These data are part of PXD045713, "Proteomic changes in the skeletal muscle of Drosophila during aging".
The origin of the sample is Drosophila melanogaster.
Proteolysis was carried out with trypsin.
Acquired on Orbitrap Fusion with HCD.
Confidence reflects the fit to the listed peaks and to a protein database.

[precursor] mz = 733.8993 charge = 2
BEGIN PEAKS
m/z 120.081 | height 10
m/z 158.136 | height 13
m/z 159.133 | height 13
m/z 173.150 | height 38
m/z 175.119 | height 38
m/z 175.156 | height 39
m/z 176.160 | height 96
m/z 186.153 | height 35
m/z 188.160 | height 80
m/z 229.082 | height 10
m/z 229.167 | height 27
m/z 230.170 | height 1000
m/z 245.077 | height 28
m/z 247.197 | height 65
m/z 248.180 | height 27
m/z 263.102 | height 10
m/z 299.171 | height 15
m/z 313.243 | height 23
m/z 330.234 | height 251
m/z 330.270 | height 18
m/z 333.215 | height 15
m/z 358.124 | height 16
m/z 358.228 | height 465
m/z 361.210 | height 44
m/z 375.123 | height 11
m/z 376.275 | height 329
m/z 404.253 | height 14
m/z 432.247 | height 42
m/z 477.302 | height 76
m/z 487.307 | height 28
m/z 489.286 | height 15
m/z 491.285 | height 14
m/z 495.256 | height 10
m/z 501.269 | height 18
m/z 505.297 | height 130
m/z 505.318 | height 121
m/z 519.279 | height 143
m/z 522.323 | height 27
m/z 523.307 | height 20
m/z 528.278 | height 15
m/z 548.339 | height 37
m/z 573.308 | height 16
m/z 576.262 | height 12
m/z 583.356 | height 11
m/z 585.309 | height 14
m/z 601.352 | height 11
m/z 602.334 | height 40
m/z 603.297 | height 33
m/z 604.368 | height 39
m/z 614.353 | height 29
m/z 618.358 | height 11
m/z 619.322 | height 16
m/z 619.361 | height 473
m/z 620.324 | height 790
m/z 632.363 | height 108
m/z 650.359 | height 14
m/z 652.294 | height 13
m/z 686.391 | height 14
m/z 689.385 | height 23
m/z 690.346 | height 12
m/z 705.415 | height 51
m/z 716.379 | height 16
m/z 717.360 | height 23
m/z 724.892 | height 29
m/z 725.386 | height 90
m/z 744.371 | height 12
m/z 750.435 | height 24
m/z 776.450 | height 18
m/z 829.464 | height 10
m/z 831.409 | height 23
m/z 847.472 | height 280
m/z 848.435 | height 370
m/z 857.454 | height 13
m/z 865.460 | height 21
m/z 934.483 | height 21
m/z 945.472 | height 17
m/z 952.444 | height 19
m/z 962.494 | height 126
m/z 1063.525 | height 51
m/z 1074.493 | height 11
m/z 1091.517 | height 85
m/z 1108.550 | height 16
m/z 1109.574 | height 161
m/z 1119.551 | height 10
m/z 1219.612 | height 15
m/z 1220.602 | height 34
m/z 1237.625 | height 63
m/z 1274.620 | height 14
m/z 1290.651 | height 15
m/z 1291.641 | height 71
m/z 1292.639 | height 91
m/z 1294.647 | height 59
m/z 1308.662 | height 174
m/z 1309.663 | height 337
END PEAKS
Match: (+229.16)-QFDIDNEK(+229.16)
Est. probability: 0.99
Other contenders: none found
Modifications: a TMT 6/10/11-plex tag on the N-terminus and a TMT 6/10/11-plex tag on K8
Formula: C59[13C]8H105N13[15N]2O21
Theoretical neutral mass: 1465.7819 Da
Error: +1.5 ppm
Intensity explained: 66%
Bond coverage: 6 of 7
From protein: GH16847p (Tbc1d8-9, Q9VP46)
Residues: 748-755
Fragment ions: 376.275 [y1]; 505.318 [y2]; 619.361 [y3]; 847.472 [y5]; 1109.574 [y7]; 358.228 [b1]; 505.297 [b2]; 620.324 [b3]; 848.435 [b5]; 1091.517 [b7]; 487.307 [y2-18]; 601.352 [y3-18]; 602.334 [y3-17]; 717.360 [y4-17]; 829.464 [y5-18]; 945.472 [y6-17]; 603.297 [b3-17]; 716.379 [b4-17]; 831.409 [b5-17]; 1074.493 [b7-17]; 330.234 [a1]; 477.302 [a2]; 1063.525 [a7]; 724.892 [prec-18(2+)]; 725.386 [prec-17(2+)]; 263.102 [int FD]; 120.081 [imm(F)]; 230.170 [whole tag]